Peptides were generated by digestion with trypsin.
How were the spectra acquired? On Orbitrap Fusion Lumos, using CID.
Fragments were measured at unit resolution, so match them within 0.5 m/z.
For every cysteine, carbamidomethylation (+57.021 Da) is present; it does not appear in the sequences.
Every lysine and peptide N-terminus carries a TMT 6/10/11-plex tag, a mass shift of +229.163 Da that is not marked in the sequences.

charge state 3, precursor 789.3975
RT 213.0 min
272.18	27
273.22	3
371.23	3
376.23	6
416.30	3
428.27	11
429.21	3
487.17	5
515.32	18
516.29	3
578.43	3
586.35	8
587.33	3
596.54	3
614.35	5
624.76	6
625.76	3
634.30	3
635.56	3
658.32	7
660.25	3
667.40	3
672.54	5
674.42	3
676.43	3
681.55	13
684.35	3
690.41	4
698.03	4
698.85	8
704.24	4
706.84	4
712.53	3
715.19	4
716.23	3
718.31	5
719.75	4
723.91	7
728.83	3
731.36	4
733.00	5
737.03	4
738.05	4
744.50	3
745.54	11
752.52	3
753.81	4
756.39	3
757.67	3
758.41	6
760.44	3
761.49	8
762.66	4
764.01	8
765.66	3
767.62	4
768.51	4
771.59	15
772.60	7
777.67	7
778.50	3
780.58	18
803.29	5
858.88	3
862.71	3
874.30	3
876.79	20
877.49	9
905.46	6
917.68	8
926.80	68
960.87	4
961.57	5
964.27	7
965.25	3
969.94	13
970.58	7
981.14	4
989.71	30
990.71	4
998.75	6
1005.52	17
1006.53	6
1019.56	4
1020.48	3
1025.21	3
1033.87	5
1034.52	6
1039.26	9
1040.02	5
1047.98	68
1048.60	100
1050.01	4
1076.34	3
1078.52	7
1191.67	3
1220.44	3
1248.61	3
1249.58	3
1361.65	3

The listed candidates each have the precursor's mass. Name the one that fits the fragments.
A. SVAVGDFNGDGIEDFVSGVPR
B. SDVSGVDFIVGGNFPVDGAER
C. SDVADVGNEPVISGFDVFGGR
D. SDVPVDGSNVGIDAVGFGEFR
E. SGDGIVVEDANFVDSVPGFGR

Choose A, SVAVGDFNGDGIEDFVSGVPR. Matched fragment ions of the b and y series: 22 for A, 2 for B, 3 for C, 5 for D and 4 for E.

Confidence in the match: 99%
Ion assignments: 272.18: y2 | 371.23: y3 | 416.30: b2 | 428.27: y4 | 429.21: y4 iso1 | 515.32: y5 | 516.29: y5 iso1 | 586.35: b4 | 614.35: y6 | 674.42: y13²⁺ | 681.55: b12²⁺ | 731.36: y14²⁺ | 758.41: b6 | 761.49: y7 | 762.66: y7 iso1 | 876.79: b15²⁺ | 905.46: b7 | 926.80: b16²⁺ | 969.94: b17²⁺ | 989.71: b18-H2O²⁺ | 1005.52: y9 | 1006.53: y9 iso1 | 1019.56: b8 | 1020.48: b8 iso1 | 1039.26: b19-H2O²⁺ | 1047.98: b19²⁺ | 1191.67: b10 | 1248.61: b11 | 1249.58: b11 iso1 | 1361.65: b12